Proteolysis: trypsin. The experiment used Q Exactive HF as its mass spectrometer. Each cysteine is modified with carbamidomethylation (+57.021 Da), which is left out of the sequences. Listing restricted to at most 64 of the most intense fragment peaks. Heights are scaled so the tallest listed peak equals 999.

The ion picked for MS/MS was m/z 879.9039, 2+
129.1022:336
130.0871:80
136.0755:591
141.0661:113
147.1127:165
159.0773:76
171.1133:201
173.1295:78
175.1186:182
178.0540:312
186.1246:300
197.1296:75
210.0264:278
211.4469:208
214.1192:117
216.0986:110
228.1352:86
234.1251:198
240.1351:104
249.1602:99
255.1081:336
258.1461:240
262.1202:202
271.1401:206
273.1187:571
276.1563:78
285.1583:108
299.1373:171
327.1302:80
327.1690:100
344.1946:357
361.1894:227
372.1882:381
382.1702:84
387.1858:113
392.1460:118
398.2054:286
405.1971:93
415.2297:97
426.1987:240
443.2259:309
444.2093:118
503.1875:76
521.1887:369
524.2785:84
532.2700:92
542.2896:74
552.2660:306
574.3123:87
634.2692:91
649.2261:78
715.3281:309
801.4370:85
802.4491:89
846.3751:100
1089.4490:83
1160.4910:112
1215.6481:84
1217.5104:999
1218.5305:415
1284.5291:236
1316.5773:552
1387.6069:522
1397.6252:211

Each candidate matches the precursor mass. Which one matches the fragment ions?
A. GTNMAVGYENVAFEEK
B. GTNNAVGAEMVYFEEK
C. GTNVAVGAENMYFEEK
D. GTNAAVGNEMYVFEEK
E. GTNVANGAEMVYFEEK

Option C: GTNVAVGAENMYFEEK. In terms of matched b and y ions, the counts are 6 for A, 7 for B, 16 for C, 6 for D and 11 for E.

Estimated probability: 0.99
Peak annotations: 129.1022 = y1-H2O; 130.0871 = y1-NH3; 136.0755 = imm Y; 141.0661 = b2-H2O; 147.1127 = y1; 159.0773 = b2; 171.1133 = VA internal; 186.1246 = NV-CO internal; 214.1192 = NV internal; 216.0986 = TN internal; 228.1352 = AVG internal; 255.1081 = b3-H2O; 258.1461 = y2-H2O; 273.1187 = b3; 276.1563 = y2; 344.1946 = a4; 372.1882 = b4; 387.1858 = y3-H2O; 405.1971 = y3; 415.2297 = a5; 426.1987 = b5-NH3; 443.2259 = b5; 524.2785 = b6-H2O; 542.2896 = b6; 552.2660 = y4; 715.3281 = y5; 846.3751 = y6; 1089.4490 = y8; 1160.4910 = y9; 1217.5104 = y10; 1316.5773 = y11; 1387.6069 = y12